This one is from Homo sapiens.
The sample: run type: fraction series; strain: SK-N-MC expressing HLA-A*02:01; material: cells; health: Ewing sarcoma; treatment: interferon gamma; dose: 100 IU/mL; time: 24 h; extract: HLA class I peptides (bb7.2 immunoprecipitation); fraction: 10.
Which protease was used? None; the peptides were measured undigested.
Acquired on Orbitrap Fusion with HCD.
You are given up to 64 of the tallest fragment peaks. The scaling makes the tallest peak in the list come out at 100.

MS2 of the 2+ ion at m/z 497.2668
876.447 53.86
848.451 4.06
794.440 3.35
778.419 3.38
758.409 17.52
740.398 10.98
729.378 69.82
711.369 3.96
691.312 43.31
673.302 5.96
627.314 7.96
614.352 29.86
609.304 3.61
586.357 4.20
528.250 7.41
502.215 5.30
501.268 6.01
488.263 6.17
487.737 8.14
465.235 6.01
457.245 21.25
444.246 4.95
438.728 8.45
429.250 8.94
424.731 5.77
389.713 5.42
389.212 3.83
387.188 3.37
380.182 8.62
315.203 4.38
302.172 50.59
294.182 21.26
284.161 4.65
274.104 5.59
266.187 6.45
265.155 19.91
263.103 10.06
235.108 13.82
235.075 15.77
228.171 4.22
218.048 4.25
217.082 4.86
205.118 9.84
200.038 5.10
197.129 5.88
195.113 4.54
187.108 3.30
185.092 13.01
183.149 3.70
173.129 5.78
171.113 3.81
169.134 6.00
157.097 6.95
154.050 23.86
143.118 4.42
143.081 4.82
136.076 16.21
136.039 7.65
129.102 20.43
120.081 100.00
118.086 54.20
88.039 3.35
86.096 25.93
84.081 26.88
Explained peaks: [(84.08, "imm K-NH3"), (86.10, "imm L/I"), (88.04, "imm D"), (118.09, "y1"), (120.08, "imm F"), (143.12, "int GI-CO"), (171.11, "int GI"), (187.11, "int VS"), (217.08, "int SE"), (228.17, "b2"), (235.11, "int DF-CO"), (263.10, "int DF"), (265.16, "y2"), (274.10, "int SEG"), (315.20, "b3"), (380.18, "y3"), (387.19, "int SEGI"), (438.73, "b8²⁺"), (444.25, "b4"), (488.26, "p-H2O²⁺"), (501.27, "b5"), (586.36, "a6"), (614.35, "b6"), (711.37, "b7-H2O"), (729.38, "b7"), (848.45, "a8"), (876.45, "b8")]
Possible identities:
1. KVSEGIDFV (prob. 0.99)
Mods: none; Theoretical neutral mass: 992.5179 Da; Matched intensity: 55%; Cleavages seen: 7 of 8; Source protein: General transcription and DNA repair factor IIH helicase subunit XPD (ERCC2, P18074)
Probable co-eluting peptide: SM(ox)PPVYPSV, 2+, precursor 496.74. Ions: y2 205.12, b2 235.08, y3 302.17, y4 465.24, b5 528.25, b6 691.31, y7 758.41